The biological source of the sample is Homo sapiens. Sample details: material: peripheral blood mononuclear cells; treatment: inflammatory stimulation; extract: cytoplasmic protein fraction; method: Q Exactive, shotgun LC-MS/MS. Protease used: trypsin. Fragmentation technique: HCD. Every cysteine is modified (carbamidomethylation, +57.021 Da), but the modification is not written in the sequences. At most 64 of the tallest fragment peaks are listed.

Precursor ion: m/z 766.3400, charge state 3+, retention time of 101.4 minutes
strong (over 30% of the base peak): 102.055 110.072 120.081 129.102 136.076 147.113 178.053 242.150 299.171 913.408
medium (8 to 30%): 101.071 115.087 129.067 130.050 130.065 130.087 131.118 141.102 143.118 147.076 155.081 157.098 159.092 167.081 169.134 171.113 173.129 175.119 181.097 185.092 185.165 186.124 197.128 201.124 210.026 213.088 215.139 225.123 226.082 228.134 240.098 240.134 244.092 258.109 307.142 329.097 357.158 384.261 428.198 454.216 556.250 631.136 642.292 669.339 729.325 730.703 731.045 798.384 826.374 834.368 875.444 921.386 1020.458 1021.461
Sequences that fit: {"CPVAQLEQDDQ[Deamidated]VSPSSTFCK": "60%", "CPVAQLEQ[Deamidated]DDQVSPSSTFCK": "35%"}
The site of the modification is ambiguous.
Interpreted peaks, assuming the first:
ion	m/z
y1	147.113
y2	307.142
y3	454.216
y5	642.292
y6	729.325
y7	826.374
y8	913.408
y18^2+	1020.458
b3	357.158
b4	428.198
b5	556.250
b6	669.339
b7	798.384
y1-H2O	129.102
y1-NH3	130.087
int. VAQ	299.171
imm(Q)	101.071
imm(E)	102.055
imm(F)	120.081